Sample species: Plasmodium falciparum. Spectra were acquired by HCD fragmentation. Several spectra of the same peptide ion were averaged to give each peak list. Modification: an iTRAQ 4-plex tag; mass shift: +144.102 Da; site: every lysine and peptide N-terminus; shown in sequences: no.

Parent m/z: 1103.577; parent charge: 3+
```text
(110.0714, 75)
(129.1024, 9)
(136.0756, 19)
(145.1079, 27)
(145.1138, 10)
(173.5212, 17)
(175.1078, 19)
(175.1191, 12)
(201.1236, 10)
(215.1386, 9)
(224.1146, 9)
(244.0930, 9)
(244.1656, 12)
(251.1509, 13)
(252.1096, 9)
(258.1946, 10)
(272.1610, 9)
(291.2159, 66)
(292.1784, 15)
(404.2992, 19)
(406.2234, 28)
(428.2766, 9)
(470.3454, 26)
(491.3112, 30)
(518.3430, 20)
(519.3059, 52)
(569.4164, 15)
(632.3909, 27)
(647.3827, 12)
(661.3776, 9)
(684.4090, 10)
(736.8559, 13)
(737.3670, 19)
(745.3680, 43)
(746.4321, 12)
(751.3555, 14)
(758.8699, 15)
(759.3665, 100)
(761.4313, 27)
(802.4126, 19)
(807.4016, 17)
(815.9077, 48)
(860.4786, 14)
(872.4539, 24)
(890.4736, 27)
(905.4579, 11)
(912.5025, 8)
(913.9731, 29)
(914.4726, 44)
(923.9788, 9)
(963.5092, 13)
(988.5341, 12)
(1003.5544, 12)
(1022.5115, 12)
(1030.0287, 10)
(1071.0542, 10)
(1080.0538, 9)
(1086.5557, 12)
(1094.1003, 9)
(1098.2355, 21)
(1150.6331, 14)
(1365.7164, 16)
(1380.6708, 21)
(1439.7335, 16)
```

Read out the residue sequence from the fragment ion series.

The precursor ion (m/z 1103.577, charge 3+) has a neutral mass of 3307.709 Da.

y ladder as read from the C-terminus, with water plus a proton (19.018) as the base:
y1 291.2159: +272.1981 = K(+144.10)
y2 404.2992: +113.0833 = L/I
y3 518.3430: +114.0438 = N
y4 647.3827: +129.0397 = E
y5 761.4313: +114.0486 = N
y6 890.4736: +129.0423 = E
y7 1003.5544: +113.0808 = L/I
y8 1150.6331: +147.0787 = F
y10 1365.7164: +215.0833 = tentatively N + T, or Q + S, order unknown
The whole peptide (MH+) lies 1943.00 above the last y ion, matching a stretch that the mass alone does not identify

We read the b series from the N-terminus, starting from a proton (1.007):
b1 292.1784: +291.1711 = F with the terminal +144.10
b(n) 406.2234: +114.0450 = tentatively N, or G + G
b(n) 519.3059: +113.0825 = L/I
b(n) 632.3909: +113.0850 = L/I
b(n) 746.4321: +114.0412 = N
b(n) 860.4786: +114.0465 = N
b(n) 988.5341: +128.0555 = Q
b(n) 1380.6708: +392.1367 = a stretch that the mass alone does not identify

Given the precursor mass, the b ion at 1380.6708 and the y ion at 1365.7164 break bonds that are 563.34 apart: a stretch that the mass alone does not identify

Reading, N- to C-terminus: F[114.0450 Da]LLNNQ[392.1367 Da][563.34 Da][215.0833 Da]FLENENLK (unresolved stretches are given as masses). Each L may be isoleucine.

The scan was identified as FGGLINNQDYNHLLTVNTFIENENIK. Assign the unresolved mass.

The gap of 114.0450 is GG, calculated 114.043.
The gap of 392.1367 is DYN, calculated 392.133.
The gap of 563.34 is HLLTV, calculated 563.343.
The gap of 215.0833 is NT, calculated 215.091.
Calculated mass 3307.708 Da; observed 3307.709 Da.

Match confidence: 99%
Fragment matches: {"Imm-H": 110.0714, "Imm-Y": 136.0756, "whole tag": 145.1079, "int(TV)": 201.1236, "int(LT)": 215.1386, "int(NH-CO)": 224.1146, "int(QD)": 244.0930, "int(HL)": 251.1509, "int(NH)": 252.1096, "y1": 291.2159, "b1": 292.1784, "y2": 404.2992, "b3": 406.2234, "a4": 491.3112, "y3": 518.3430, "b4": 519.3059, "b5": 632.3909, "y4": 647.3827, "b6": 746.4321, "b12++": 759.3665, "y5": 761.4313, "b13-NH3++": 807.4016, "b13++": 815.9077, "b7": 860.4786, "b14++": 872.4539, "y6": 890.4736, "b15-H2O++": 913.9731, "b15-NH3++": 914.4726, "b16-H2O++": 963.5092, "b8": 988.5341, "y7": 1003.5544, "b18-H2O++": 1071.0542, "b18++": 1080.0538, "y8": 1150.6331, "y10": 1365.7164, "b11": 1380.6708}